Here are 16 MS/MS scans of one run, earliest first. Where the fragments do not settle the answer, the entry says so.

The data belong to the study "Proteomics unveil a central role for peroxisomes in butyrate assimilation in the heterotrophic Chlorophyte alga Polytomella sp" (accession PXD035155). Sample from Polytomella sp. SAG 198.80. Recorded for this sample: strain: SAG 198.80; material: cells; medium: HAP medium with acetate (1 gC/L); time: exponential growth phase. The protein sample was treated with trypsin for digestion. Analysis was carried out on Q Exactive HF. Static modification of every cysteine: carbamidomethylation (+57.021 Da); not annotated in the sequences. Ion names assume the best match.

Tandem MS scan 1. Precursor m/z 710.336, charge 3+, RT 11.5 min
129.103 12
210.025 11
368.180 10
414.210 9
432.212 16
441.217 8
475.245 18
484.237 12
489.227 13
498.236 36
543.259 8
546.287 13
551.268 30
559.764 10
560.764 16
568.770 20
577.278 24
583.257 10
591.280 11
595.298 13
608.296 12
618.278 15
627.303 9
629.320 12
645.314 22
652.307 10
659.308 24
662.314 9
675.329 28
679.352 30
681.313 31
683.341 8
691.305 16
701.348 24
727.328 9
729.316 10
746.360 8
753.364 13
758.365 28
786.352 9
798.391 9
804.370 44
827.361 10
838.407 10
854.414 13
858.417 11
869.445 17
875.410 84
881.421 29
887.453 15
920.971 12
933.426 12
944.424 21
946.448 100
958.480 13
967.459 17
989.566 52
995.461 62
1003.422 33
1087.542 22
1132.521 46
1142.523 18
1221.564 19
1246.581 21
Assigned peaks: y4 = 475.245, y5 +A = 546.287, y6 +E = 675.329, y7 +E = 804.370, y8 +A = 875.410, y9 +A = 946.448, y10 +W = 1132.521, y11 +N = 1246.581, b3 +RQE = 414.210, b4 +H = 551.268, b5 +T = 652.307, b6 +T = 753.364, b7 +Q = 881.421, b7²⁺ = 441.217, b8 +N = 995.461, b8²⁺ = 498.236, b9²⁺ +W = 591.280, b11²⁺ +AA = 662.314, y1-H2O = 129.103, y7-H2O = 786.352, b6-H2O²⁺ = 368.180, b7-H2O²⁺ = 432.212, b8-H2O²⁺ = 489.227, b10-NH3²⁺ = 618.278
Match: RQEHTTQNWAAEEAQEAK selected as M+2 (almost certain)
Monoisotopic mass: 2125.9777 Da; Cleavages seen: 12 of 17; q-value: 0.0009

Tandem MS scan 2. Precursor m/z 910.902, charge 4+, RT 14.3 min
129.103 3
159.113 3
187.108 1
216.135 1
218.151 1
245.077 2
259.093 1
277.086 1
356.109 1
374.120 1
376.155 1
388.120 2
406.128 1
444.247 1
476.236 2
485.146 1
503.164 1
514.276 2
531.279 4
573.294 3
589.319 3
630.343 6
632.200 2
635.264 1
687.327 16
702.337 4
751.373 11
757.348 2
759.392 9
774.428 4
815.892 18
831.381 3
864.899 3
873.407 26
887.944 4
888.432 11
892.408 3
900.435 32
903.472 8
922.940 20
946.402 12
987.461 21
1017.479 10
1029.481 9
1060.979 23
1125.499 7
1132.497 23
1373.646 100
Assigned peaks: y2 +AK = 218.151, y4 +EE = 476.236, y5 +I = 589.319, y7 +GK = 774.428, y8 +E = 903.472, y12 = 1373.646, y12²⁺ = 687.327, y13²⁺ +K = 751.373, y14²⁺ +E = 815.892, y15²⁺ +D = 873.407, y16²⁺ +V = 922.940, y17²⁺ +E = 987.461, y18²⁺ +M(ox) = 1060.979, y19²⁺ +E = 1125.499, b2 +SV = 187.108, b5 +SKE = 531.279, b6 +V = 630.343, b7 +E = 759.392, b8 +E = 888.432, b9 +E = 1017.479, b10 +D = 1132.497, y1-H2O = 129.103, y15-NH3²⁺ = 864.899, a2 = 159.113, int(SK) = 216.135, int(ED) = 245.077, int(EE) = 259.093, int(EM(ox)) = 277.086, int(EED-H2O) = 356.109, int(EED) = 374.120, int(M(ox)EV) = 376.155, int(EEM(ox)-H2O) = 388.120, int(EEM(ox)) = 406.128, int(VSKE) = 444.247, int(EEED) = 503.164
Match: SVSKEVEEEDEEEM(ox)EVDEKPEEDEGKIEEAK selected as M+1 (almost certain)
Monoisotopic mass: 3638.5677 Da; Cleavages seen: 20 of 30; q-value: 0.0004

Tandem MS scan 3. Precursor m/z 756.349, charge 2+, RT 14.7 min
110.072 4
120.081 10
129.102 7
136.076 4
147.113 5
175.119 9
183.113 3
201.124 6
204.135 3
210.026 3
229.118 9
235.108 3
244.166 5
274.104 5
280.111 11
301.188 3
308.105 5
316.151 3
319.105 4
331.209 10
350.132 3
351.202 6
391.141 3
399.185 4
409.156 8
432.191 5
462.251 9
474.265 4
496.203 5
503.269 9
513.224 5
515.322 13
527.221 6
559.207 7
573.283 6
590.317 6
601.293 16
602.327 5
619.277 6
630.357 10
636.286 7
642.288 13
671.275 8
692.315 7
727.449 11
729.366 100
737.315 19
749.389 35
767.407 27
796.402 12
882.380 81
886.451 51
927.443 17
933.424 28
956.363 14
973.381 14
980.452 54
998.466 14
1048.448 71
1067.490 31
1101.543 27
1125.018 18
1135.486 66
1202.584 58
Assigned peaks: y1 +R = 175.119, y4 +VAE = 474.265, y5 +Q = 602.327, y6 +F = 749.389, y7 +H = 886.451, y9 +SQ = 1101.543, y10 +T = 1202.584, b2 +CF = 308.105, b3 +T = 409.156, b9 = 1135.486, b3-H2O = 391.141, a2 = 280.111, immonium H = 110.072, immonium F = 120.081
Match: CFTSQHFQVAER selected as M+2 (almost certain)
Monoisotopic mass: 1508.6830 Da; Cleavages seen: 8 of 11; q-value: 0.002

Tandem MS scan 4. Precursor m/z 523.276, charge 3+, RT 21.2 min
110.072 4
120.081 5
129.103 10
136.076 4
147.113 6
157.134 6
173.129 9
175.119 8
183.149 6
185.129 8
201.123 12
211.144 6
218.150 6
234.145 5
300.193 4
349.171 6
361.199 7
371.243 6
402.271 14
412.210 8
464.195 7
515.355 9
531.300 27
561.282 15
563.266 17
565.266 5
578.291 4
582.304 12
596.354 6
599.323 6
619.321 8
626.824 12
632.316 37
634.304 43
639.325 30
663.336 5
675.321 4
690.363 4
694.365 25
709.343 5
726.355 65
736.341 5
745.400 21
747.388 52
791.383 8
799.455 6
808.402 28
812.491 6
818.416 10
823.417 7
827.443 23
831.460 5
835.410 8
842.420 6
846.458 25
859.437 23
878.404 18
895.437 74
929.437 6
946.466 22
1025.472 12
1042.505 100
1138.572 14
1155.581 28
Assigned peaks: y1 +R = 175.119, y5 = 531.300, y6 +Y = 694.365, y7 +N = 808.402, y8 +S = 895.437, y9 +F = 1042.505, y10 +L = 1155.581, y10²⁺ = 578.291, y11²⁺ +P = 626.824, b2 +IA = 185.129, y7-NH3 = 791.383, y8-NH3 = 878.404, y9-NH3 = 1025.472, y10-NH3 = 1138.572, a2 = 157.134, immonium F = 120.081, immonium Y = 136.076
Match: IAEPLFSNYGGNKR selected as M+2 (almost certain)
Monoisotopic mass: 1564.7998 Da; Cleavages seen: 9 of 13; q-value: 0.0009

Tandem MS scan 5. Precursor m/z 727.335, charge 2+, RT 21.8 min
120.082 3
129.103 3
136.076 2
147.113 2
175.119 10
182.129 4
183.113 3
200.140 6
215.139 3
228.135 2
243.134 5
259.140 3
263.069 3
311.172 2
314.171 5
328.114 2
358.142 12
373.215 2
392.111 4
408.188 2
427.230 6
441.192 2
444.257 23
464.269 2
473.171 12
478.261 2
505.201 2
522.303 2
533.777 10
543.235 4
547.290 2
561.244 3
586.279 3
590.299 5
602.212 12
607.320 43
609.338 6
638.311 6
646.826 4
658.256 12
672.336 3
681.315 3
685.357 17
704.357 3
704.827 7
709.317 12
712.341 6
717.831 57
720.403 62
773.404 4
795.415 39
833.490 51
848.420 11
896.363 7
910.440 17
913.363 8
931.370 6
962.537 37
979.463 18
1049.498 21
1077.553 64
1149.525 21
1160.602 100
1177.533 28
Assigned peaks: y1 +R = 175.119, y4 +FVT = 522.303, y5 +S = 609.338, y6 +W = 795.415, y7 +D = 910.440, y8²⁺ +R = 533.777, y10²⁺ +PE = 646.826, b4 = 543.235, b5 +D = 658.256, b7 +WS = 931.370, y2-NH3 = 259.140, y10-NH3²⁺ = 638.311, b7-H2O = 913.363, p-H2O²⁺ = 717.831, immonium F = 120.082
Match: CPERDWSFVTR selected as M+1 (almost certain)
Monoisotopic mass: 1451.6616 Da; Cleavages seen: 7 of 10; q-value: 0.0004

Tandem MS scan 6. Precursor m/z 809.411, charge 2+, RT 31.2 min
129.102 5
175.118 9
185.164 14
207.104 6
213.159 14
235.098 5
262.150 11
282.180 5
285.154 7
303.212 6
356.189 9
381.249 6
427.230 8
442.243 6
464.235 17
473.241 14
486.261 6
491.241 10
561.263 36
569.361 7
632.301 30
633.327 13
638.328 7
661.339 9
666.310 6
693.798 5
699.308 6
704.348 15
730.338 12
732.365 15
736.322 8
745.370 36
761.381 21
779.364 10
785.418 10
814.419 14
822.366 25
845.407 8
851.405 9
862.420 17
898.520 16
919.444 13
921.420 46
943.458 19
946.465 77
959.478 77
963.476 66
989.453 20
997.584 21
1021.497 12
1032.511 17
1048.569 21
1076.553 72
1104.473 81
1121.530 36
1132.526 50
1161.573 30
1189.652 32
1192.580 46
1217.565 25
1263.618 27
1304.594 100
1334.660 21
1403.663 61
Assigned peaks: y1 +R = 175.118, y2 +S = 262.150, y5 +PSD = 561.263, y6 +A = 632.301, y7 +L = 745.370, y9 +ED = 989.453, y10 +D = 1104.473, y11 +I = 1217.565, y12 +S = 1304.594, y13 +V = 1403.663, b2 +VL = 213.159, b4-H2O = 381.249, a2 = 185.164, int(LAP) = 282.180
Match: VLVSIDEDLAPSDSR selected as M+2 (almost certain)
Monoisotopic mass: 1614.8101 Da; Cleavages seen: 10 of 14; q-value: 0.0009

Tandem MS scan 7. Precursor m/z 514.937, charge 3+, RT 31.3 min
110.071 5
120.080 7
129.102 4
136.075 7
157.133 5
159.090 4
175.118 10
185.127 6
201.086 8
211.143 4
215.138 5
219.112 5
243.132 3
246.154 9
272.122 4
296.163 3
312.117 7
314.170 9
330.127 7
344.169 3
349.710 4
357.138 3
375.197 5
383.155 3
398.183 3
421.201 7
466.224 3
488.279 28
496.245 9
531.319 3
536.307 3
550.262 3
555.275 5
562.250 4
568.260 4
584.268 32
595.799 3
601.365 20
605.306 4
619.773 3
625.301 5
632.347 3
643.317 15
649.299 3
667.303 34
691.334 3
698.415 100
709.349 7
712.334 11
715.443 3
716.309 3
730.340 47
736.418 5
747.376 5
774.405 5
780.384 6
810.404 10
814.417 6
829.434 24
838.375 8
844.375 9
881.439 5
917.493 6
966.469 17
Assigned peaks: y1 +R = 175.118, y2 +A = 246.154, y3 +E = 375.197, y4 +I = 488.279, y5 +I = 601.365, y6 +P = 698.415, y6²⁺ = 349.710, b3 +KYE = 421.201, b4 +Y = 584.268, b6 +M(ox)I = 844.375, b5-CH4SO = 667.303, b6-CH4SO = 780.384, int(IEA) = 314.170, immonium Y = 136.075
Match: KYEYM(ox)IPIIEAR selected as M+1 (almost certain)
Monoisotopic mass: 1540.7960 Da; Cleavages seen: 8 of 11; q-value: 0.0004

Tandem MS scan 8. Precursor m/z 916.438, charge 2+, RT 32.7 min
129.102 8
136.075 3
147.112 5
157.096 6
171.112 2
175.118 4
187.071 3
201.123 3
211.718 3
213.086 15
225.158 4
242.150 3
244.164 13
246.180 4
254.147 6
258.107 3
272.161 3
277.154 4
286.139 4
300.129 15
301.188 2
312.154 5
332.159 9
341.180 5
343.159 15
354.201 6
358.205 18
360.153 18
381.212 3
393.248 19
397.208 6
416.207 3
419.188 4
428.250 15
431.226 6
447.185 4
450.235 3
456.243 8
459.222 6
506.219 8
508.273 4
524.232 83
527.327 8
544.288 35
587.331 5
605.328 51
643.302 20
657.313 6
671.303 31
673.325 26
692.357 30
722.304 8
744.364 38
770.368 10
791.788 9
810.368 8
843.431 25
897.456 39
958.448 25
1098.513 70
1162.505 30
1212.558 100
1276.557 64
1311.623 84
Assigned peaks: y1 +K = 147.112, y2 +P = 244.164, y3 +N = 358.205, y4 +W = 544.288, y5 +E = 673.325, y6 +A = 744.364, y7 +V = 843.431, y8 +D = 958.448, y10 +GM(ox) = 1162.505, y11 +N = 1276.557, b2 +GV = 157.096, b3 +E = 286.139, b4 +G = 343.159, b5 +I = 456.243, y3-NH3 = 341.180, y10-CH4SO = 1098.513, y11-CH4SO = 1212.558, y12-CH4SO = 1311.623, a2 = 129.102, a5 = 428.250
Match: GVEGIVNGM(ox)DVAEWNPK selected as M+1 (almost certain)
Monoisotopic mass: 1829.8618 Da; Cleavages seen: 14 of 16; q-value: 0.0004

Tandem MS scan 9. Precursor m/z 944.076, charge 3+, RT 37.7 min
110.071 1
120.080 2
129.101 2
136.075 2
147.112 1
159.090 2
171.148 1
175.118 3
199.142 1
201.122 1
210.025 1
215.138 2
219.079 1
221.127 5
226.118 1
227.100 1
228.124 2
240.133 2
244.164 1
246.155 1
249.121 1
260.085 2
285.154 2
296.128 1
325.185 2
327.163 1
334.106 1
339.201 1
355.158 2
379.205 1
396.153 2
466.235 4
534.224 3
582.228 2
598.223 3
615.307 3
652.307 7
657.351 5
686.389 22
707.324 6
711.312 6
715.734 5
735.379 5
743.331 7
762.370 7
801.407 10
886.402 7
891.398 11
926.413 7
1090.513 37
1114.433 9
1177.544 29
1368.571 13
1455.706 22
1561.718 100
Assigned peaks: y1 +R = 175.118, y6 = 686.389, y7 +D = 801.407, y10 +GTM = 1090.513, y11 +S = 1177.544, y14 +PTW = 1561.718, b2 +TF = 249.121, b3 +M(ox) = 396.153, a2 = 221.127, int(GQV) = 285.154, int(SHA) = 296.128, immonium H = 110.071, immonium F = 120.080, immonium W = 159.090
Match: TFM(ox)ADFEDSHAPTWSGTMDGQVNLR selected as M+1 (highly likely)
Monoisotopic mass: 2828.2170 Da; Cleavages seen: 8 of 24; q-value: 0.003

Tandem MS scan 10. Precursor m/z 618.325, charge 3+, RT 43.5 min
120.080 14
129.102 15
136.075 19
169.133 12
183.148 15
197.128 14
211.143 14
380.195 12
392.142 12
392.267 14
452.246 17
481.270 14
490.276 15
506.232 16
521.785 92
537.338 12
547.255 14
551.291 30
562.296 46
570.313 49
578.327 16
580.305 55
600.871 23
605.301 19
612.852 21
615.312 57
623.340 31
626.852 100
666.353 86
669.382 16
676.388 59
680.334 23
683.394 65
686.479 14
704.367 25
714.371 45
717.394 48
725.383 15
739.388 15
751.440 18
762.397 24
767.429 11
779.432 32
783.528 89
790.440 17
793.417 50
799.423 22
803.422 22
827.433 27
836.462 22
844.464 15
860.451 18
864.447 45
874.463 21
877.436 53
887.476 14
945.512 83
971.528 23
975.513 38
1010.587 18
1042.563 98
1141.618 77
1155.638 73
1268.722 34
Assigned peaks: y4 = 452.246, y5 +Y = 615.312, y6 +V = 714.371, y7 +Y = 877.436, y12²⁺ = 680.334, b3 +LHE = 380.195, b5 +LS = 580.305, b7 +PL = 790.440, b9 +GQ = 975.513, y1-H2O = 129.102, b5-H2O = 562.296, immonium F = 120.080, immonium Y = 136.075
Match: LHELSPLGQYVYSFAK selected as M+1 (highly likely)
Monoisotopic mass: 1850.9567 Da; Cleavages seen: 8 of 15; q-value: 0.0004

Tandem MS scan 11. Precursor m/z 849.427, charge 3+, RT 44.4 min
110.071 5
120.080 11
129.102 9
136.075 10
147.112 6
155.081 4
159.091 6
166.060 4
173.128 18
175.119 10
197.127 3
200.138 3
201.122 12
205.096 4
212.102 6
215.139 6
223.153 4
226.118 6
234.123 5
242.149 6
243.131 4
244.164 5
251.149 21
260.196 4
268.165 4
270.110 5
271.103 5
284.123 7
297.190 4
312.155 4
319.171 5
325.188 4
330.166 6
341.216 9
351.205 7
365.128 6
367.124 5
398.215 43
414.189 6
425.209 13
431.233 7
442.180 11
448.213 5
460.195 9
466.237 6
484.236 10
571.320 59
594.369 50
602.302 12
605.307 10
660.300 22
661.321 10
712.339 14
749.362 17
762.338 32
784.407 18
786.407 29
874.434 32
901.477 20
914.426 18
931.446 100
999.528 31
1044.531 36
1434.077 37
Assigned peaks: y1 +R = 175.119, y4 +ANA = 431.233, y6 +TE = 661.321, y9 +GGV = 874.434, y10 +G = 931.446, y10²⁺ = 466.237, y11 +L = 1044.531, y10-NH3 = 914.426, b2-H2O = 155.081, b3-H2O = 226.118, int(PGG) = 212.102, int(VTE-H2O) = 312.155, int(PGGL) = 325.188, int(VTE) = 330.166, immonium W = 159.091
Match: ATAM(ox)EALSAWPGGLQLGGGVTEANAR selected as M+2 (about even) / ATAMEALSAWP(ox)GGLQLGGGVTEANAR selected as M+2 (less likely) / ATAMEALSAW(ox)PGGLQLGGGVTEANAR selected as M+2 (less likely) / SIEATIIDKAYDEGWM(ox)IPRPPK (less likely)

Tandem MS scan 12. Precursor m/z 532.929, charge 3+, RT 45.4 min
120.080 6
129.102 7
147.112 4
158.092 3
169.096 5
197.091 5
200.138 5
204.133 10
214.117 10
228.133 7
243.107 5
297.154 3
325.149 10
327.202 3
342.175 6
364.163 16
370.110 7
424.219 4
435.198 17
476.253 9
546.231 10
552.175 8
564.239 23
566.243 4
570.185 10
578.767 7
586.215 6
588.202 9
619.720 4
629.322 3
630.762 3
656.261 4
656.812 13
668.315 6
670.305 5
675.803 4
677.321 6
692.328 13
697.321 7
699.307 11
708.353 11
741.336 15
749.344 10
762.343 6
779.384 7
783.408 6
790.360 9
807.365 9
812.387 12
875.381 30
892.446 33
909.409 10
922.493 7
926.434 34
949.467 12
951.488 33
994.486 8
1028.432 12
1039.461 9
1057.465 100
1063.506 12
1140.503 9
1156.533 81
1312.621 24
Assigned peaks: y1 +K = 147.112, y2 +G = 204.133, y3 +C = 364.163, y4 +A = 435.198, y5 +E(na) = 586.215, y6 +I = 699.307, y7 +L = 812.387, y8 +N = 926.434, y9 +M = 1057.465, y10 +V = 1156.533, y10²⁺ = 578.767, y12 +GV = 1312.621, y12²⁺ = 656.812, y13²⁺ +A = 692.328, y14²⁺ +N = 749.344, b2 +VN = 214.117, b4 +AG = 342.175, y1-H2O = 129.102, y8-NH3 = 909.409, y9-H2O = 1039.461, b2-NH3 = 197.091, b4-NH3 = 325.149, b5-NH3 = 424.219, int(NL-CO) = 200.138, int(NL) = 228.133, int(NAG) = 243.107, int(AGVV) = 327.202
Match: VNAGVVMNLIEACGK plus a sodium ion in place of a proton (+21.982 Da), site not determined (highly likely)

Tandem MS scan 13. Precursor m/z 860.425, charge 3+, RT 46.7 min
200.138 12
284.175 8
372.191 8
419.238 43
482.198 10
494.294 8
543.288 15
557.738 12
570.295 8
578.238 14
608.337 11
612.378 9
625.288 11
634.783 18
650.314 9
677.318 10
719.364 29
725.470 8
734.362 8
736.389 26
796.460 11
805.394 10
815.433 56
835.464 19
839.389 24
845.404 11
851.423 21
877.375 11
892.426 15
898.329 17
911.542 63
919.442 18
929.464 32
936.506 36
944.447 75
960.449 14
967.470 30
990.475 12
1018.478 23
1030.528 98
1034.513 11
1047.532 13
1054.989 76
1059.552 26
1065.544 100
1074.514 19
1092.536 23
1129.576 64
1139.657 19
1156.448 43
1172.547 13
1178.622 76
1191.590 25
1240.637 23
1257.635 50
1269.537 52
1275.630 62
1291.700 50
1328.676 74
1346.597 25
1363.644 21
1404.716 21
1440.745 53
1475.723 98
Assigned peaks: y4 = 494.294, y5 +N = 608.337, y6 +Q = 736.389, y7 +V = 835.464, y8 +T = 936.506, y9 +E = 1065.544, y10 +L = 1178.622, y11 +L = 1291.700, y6-NH3 = 719.364, y9-H2O = 1047.532, b10-H2O = 1156.448, b11-H2O = 1269.537
Match: Q(deam)VEDGEEEKEILLETVQNAYLK selected as M+1 (more likely than not) / QVEDGEEEKEILLETVQNAYLK selected as M+2 (less likely)
The 1 Da shift has two readings: isotope or deamidation.

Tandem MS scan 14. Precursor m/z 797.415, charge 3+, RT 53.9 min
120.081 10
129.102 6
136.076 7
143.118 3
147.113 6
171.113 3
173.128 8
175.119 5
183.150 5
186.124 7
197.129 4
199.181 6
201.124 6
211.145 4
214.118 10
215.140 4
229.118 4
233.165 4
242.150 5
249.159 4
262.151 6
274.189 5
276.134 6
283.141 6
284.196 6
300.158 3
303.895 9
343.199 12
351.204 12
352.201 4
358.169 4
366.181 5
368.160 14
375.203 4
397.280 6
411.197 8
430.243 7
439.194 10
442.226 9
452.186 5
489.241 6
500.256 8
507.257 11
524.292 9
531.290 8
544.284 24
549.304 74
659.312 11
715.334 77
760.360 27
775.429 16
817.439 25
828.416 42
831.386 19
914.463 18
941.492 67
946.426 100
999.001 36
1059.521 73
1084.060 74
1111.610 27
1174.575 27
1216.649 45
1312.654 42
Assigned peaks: y1 +R = 175.119, y2 +S = 262.151, y4 +PA = 430.243, y5 +N = 544.284, y6 +D = 659.312, y7 +T = 760.360, y8 +A = 831.386, y9 +D = 946.426, y10 +L = 1059.521, b2 +NV = 214.118, b4 +LD = 442.226, b11 = 1216.649, b17-NH3²⁺ = 914.463, a2 = 186.124, int(NPA) = 283.141, immonium Y = 136.076
Match: NVLDIVGKYDVILDATDNPASR selected as M+2 (almost certain)
Monoisotopic mass: 2387.2333 Da; Cleavages seen: 12 of 21; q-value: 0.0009

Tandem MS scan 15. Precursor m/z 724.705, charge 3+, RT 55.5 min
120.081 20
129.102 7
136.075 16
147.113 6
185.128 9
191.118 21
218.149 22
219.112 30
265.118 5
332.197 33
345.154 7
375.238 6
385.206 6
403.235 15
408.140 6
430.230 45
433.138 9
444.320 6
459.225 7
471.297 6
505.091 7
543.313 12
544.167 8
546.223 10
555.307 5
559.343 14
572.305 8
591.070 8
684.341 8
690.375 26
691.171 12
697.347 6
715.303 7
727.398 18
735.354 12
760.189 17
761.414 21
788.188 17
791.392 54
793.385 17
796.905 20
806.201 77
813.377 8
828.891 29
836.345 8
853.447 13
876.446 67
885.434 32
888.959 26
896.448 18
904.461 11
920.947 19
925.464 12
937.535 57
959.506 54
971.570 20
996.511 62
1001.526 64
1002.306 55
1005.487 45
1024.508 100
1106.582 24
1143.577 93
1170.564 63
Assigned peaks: y1 +K = 147.113, y2 +A = 218.149, y4 +PD = 430.230, y5 +L = 543.313, y7 +TM(ox) = 791.392, y9 +PI = 1001.526, y14²⁺ = 793.385, y15²⁺ +A = 828.891, y16²⁺ +L = 885.434, y17²⁺ +A = 920.947, b2 +AF = 219.112, b3 +L = 332.197, b4 +A = 403.235, b9 = 896.448, b10 +Q = 1024.508, y1-H2O = 129.102, y7-CH4SO = 727.398, y9-CH4SO = 937.535, y15-CH4SO²⁺ = 796.905, y16-CH4SO²⁺ = 853.447, y16-H2O²⁺ = 876.446, y17-CH4SO²⁺ = 888.959, a2 = 191.118, a4 = 375.238, a10 = 996.511, int(PITM(ox)) = 459.225, immonium F = 120.081
Match: AFLALAEASQFPITM(ox)LPDAK and a sodium ion in place of a proton (+21.982 Da), position not fixed by the fragments (highly likely)

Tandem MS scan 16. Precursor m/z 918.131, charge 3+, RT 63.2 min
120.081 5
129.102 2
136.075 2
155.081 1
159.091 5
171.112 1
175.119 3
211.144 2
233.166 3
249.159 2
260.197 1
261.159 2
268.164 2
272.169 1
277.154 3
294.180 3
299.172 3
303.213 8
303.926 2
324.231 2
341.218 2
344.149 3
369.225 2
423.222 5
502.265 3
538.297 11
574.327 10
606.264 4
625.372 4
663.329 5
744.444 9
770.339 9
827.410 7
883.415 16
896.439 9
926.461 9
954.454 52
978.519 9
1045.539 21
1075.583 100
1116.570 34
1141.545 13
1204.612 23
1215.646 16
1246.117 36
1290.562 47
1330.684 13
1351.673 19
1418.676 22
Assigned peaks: y1 +R = 175.119, y2 +K = 303.213, y5 +GVD = 574.327, y7 +AV = 744.444, y9 +SF = 978.519, y10 +P = 1075.583, y10²⁺ = 538.297, y11 +E = 1204.612, y22²⁺ = 1246.117, b2 +FL = 261.159, a2 = 233.166, int(PPV) = 294.180, int(PPVE) = 423.222, int(PSFAV) = 502.265, immonium F = 120.081, immonium W = 159.091
Match: FLPPVEMSELAWFEPSFAVGVDKR selected as M+1 (highly likely)
Monoisotopic mass: 2750.3778 Da; Cleavages seen: 8 of 23; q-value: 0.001